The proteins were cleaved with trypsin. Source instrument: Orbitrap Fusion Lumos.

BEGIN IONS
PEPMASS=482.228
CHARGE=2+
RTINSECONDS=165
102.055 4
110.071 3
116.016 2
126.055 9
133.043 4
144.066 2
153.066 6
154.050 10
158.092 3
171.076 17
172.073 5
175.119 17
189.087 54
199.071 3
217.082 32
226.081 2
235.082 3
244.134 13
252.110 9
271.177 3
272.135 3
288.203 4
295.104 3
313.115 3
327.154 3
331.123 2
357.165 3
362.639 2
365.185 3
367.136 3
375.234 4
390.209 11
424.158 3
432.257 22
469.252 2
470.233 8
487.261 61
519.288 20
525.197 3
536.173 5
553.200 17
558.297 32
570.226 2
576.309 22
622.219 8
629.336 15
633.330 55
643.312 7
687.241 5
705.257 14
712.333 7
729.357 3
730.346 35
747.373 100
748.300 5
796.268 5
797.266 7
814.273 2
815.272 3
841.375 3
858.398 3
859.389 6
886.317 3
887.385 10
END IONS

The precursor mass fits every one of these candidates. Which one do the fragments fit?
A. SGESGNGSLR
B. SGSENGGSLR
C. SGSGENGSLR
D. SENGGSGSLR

Option D, SENGGSGSLR. The b and y ion matches total 4 for A, 4 for B, 4 for C and 10 for D.

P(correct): 99%
Marked peaks: 747.373 -> y8, 633.330 -> y7, 189.087 -> a2, 730.346 -> y8-17, 217.082 -> b2, 558.297 -> y6-18, 432.257 -> y4, 576.309 -> y6, 519.288 -> y5, 175.119 -> y1, 859.389 -> y9-17, 172.073 -> internal NG, 102.055 -> E immonium, 375.234 -> y3, 288.203 -> y2, 199.071 -> b2-18, 729.357 -> y8-18, 365.185 -> y8-18(2+), 158.092 -> y1-17, 858.398 -> y9-18, 271.177 -> y2-17, 313.115 -> b3-18, 331.123 -> b3